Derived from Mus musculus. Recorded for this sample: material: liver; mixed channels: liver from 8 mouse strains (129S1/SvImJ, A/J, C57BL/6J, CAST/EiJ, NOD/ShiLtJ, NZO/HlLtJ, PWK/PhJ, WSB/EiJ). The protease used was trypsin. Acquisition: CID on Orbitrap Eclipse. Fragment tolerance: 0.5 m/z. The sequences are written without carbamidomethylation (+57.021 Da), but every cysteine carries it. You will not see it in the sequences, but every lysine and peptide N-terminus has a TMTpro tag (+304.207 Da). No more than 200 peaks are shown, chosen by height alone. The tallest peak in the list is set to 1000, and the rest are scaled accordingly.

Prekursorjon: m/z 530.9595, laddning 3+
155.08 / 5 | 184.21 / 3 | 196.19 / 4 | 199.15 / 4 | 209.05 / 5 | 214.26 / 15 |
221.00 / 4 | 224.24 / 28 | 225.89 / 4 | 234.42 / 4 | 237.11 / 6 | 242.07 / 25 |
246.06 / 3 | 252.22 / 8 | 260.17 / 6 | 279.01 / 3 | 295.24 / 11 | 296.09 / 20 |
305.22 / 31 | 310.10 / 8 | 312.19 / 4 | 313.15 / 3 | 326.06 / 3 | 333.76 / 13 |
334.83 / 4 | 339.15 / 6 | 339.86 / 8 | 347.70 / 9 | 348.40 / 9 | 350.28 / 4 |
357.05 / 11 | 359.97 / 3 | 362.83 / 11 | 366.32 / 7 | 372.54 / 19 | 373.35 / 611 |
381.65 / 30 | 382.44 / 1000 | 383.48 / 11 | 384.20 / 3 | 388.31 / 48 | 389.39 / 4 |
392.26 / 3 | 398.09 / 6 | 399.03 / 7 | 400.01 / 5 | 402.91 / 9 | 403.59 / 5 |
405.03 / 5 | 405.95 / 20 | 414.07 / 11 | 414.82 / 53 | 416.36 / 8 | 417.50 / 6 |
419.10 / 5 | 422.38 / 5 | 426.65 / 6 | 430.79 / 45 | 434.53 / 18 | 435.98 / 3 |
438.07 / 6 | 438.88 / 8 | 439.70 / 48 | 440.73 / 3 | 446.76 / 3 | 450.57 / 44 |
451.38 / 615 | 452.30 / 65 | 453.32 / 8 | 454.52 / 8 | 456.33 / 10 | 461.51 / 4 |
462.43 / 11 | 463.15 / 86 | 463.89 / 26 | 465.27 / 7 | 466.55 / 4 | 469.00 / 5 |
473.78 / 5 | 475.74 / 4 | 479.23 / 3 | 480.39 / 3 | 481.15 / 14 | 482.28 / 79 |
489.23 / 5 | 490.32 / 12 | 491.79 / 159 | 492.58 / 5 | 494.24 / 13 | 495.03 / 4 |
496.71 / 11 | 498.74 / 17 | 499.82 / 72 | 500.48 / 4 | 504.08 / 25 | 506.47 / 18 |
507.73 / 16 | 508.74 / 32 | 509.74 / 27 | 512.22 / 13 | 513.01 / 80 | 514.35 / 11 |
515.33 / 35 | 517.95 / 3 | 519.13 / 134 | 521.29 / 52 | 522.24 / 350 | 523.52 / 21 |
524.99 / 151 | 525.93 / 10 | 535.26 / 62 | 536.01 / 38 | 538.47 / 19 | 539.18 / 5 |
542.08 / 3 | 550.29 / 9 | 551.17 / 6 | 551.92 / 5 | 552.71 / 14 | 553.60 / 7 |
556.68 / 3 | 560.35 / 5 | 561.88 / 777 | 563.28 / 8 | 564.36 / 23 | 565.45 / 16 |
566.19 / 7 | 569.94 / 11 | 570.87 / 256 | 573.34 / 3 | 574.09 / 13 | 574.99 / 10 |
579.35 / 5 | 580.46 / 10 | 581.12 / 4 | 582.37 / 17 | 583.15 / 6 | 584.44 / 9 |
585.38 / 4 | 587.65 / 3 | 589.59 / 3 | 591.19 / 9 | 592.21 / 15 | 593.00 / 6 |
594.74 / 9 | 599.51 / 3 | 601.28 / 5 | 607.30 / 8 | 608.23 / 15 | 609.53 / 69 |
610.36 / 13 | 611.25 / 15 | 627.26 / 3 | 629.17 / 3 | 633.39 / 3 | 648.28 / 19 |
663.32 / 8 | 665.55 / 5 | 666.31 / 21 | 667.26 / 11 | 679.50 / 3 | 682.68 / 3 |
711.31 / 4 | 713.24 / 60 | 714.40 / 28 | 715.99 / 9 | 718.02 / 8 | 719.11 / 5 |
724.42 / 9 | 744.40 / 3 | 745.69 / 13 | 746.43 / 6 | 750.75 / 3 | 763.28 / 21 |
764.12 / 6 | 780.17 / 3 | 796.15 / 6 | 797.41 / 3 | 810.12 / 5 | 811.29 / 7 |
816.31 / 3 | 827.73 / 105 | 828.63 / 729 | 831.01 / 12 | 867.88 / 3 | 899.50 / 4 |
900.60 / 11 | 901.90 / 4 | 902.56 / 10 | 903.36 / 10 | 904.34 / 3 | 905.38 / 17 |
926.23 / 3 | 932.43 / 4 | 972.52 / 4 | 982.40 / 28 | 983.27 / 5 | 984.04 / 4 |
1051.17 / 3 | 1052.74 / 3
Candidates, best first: {"SASYDPGSAK": "99%"}
Modifications: only the fixed ones; Formula: C57[13C]14H113N13[15N]4O23; Theoretical neutral mass: 1589.8546 Da; Share of listed intensity explained: 73%; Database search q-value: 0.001; Protein's organism: Mus musculus; Precursor neutral mass: 1589.857 Da
Identified fragments: 305.22 [y3^2+], 373.35 [y5-H2O^2+], 382.44 [y5^2+], 414.82 [b5^2+], 430.79 [y6-H2O^2+], 439.70 [y6^2+], 451.38 [y1], 452.30 [y1 isotope], 463.15 [b2 or b6^2+], 491.79 [b7^2+], 521.29 [y7^2+], 522.24 [y2], 524.99 [precursor-H2O^3+], 535.26 [b8^2+], 561.88 [b9-H2O^2+], 570.87 [b9^2+], 609.53 [y3], 610.36 [y3 isotope], 666.31 [y4], 667.26 [y4 isotope], 713.24 [b4], 714.40 [b4 isotope], 763.28 [y5], 764.12 [y5 isotope], 828.63 [b5], 982.40 [b7], 983.27 [b7 isotope]